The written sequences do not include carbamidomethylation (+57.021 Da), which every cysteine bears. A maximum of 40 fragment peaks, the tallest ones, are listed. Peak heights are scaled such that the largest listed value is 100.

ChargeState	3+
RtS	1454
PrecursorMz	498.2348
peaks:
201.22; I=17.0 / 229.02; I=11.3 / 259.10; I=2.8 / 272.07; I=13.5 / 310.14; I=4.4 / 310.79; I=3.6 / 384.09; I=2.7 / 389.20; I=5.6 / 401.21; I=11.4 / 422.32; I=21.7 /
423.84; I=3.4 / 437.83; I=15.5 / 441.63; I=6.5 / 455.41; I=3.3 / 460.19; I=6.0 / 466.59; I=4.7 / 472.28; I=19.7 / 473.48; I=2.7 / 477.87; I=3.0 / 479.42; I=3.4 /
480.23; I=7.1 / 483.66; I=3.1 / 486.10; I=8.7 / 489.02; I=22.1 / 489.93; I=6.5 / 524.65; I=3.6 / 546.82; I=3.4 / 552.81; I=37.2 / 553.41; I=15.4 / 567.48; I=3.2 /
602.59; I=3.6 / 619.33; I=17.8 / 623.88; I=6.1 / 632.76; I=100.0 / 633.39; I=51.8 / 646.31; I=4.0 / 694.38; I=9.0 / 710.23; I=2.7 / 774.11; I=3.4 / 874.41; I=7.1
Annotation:
* 272.07 = y2
* 401.21 = y3
* 472.28 = y4
* 619.33 = y5
* 310.14 = y5^2
* 552.81 = y9^2
* 632.76 = y10^2
* 422.32 = y10^3
* 229.02 = b2
* 389.20 = b3
* 460.19 = b4
* 874.41 = b7
* 437.83 = b7^2
* 546.82 = b9^2
* 201.22 = y3^2 or a2
Assignment: DLCAREEFAEPR
P(correct): 0.99
Mass error: +3.3 ppm
Explained intensity: 61%
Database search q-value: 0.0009
Protein's organism: Trypanosoma brucei

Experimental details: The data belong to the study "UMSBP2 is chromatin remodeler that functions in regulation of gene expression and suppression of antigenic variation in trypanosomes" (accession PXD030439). The sample analysed here came from Trypanosoma brucei. Sample details: material: cell lysate; treatment: affinity pull-down with TbUMSBP2 bait; extract: high-salt eluate, SDS-PAGE gel band, tryptic digest. The sample was digested using trypsin. Peptides were fragmented with CID and the spectra were recorded on LTQ Orbitrap. Fragments were measured at unit resolution, so match them within 0.5 m/z.